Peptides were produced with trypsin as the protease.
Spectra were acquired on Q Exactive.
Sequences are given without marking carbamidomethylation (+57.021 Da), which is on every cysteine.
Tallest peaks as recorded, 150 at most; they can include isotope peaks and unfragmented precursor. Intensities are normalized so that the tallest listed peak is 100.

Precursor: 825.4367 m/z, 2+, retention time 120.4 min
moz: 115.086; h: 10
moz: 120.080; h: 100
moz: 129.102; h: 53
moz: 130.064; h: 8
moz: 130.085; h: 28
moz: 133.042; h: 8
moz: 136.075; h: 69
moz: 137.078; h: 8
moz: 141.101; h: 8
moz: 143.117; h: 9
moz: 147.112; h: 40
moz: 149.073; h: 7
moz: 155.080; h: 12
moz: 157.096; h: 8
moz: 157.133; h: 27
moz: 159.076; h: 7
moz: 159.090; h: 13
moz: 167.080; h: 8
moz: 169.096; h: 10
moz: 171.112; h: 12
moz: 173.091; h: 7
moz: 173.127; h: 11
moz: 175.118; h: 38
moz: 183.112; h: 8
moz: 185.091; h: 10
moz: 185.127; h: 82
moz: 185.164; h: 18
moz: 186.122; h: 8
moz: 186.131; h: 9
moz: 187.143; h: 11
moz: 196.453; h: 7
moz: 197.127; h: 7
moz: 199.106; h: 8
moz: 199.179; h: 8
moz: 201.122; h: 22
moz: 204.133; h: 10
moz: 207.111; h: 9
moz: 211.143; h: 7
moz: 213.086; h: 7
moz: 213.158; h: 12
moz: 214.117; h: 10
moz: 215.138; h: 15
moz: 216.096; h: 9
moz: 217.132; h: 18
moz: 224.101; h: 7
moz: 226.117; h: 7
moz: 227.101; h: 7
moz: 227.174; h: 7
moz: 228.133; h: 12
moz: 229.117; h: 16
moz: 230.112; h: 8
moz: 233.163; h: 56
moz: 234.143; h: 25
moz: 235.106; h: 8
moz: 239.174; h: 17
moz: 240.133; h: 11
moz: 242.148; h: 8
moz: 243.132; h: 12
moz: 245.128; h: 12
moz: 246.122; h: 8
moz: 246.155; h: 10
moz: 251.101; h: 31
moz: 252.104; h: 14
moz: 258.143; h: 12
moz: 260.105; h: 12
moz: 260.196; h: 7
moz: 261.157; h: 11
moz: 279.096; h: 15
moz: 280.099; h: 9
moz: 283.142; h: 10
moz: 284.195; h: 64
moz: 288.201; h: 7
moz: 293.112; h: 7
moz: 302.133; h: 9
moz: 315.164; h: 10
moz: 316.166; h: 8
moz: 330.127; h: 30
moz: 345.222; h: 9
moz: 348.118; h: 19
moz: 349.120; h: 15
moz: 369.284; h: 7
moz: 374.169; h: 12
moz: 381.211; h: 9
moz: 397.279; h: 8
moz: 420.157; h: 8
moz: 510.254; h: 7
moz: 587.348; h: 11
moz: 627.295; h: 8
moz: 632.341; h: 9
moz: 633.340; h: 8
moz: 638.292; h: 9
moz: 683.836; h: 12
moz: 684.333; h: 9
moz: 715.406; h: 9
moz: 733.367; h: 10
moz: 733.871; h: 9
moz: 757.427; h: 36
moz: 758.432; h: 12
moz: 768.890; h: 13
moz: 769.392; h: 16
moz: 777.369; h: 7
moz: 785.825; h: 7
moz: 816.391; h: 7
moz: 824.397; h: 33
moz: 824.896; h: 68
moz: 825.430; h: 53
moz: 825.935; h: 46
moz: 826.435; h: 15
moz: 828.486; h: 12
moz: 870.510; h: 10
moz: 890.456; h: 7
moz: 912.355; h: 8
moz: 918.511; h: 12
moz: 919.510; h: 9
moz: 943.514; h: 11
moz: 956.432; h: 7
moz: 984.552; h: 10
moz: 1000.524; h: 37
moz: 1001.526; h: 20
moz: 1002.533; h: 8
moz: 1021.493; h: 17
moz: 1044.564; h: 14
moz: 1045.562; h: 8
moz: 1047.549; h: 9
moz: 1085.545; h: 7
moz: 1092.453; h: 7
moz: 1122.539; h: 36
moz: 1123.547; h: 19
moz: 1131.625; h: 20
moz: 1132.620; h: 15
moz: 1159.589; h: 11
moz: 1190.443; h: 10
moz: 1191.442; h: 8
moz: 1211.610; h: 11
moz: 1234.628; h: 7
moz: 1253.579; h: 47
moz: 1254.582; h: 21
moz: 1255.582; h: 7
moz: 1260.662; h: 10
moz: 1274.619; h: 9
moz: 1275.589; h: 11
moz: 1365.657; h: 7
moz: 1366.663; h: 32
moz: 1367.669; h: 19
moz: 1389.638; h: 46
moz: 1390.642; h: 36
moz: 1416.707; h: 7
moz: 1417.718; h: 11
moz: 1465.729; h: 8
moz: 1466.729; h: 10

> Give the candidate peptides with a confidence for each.
IAVLMTMIREEESK
Confidence: 99%

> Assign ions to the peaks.
129.102 -> y1-H2O; 130.085 -> y1-NH3; 147.112 -> y1; 157.133 -> a2; 185.127 -> b2; 186.131 -> b2 M+1; 234.143 -> y2; 284.195 -> b3; 369.284 -> a4; 397.279 -> b4; 627.295 -> y10²⁺; 683.836 -> y11²⁺; 684.333 -> y11²⁺ M+1; 733.367 -> y12²⁺; 733.871 -> y12²⁺ M+1; 768.890 -> y13²⁺; 769.392 -> y13²⁺ M+1; 777.369 -> y6; 825.430 -> precursor²⁺; 825.935 -> precursor²⁺ M+1; 826.435 -> precursor²⁺ M+2; 890.456 -> y7; 1021.493 -> y8; 1122.539 -> y9; 1123.547 -> y9 M+1; 1253.579 -> y10; 1254.582 -> y10 M+1; 1255.582 -> y10 M+2; 1366.663 -> y11; 1367.669 -> y11 M+1; 1416.707 -> b12; 1417.718 -> b12 M+1; 1465.729 -> y12; 1466.729 -> y12 M+1